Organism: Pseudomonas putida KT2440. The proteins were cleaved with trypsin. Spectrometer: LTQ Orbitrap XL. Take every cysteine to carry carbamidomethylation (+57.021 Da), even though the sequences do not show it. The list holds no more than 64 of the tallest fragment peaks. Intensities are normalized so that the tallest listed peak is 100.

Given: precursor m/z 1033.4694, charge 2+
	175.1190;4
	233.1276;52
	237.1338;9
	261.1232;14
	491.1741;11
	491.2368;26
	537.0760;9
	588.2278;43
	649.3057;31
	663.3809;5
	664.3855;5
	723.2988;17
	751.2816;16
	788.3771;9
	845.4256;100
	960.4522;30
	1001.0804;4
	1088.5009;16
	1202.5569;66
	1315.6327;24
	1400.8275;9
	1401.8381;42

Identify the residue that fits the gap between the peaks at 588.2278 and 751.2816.
The gap amounts to 163.0538; the matching residue is tyrosine (Y) at residue mass 163.0633.

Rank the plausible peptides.
(pyro)-QYTDPYLNQDPVSAGCVR
Confidence in the match: 99%

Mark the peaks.
- y1+, 175.12
- internal PY-CO, 233.13
- internal PY, 261.12
- b4+, 491.17
- y4+, 491.24
- b5+, 588.23
- y6+, 649.31
- a6+, 723.30
- b6+, 751.28
- y14++, 788.38
- y8+, 845.43
- y9+, 960.45
- y10+, 1088.50
- y11+, 1202.56
- y12+, 1315.63

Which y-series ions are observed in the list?
y1, y4, y6, y8, y9, y10, y11, y12 and y14.

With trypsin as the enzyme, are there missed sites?
Zero missed sites.

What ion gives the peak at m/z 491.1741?
mz=491.1741; ion=b4+; description=the first 4 residues (QYTD), charge 1+

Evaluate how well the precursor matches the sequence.
Using the theoretical m/z of 1033.4678, one obtains an error of +1.5 ppm.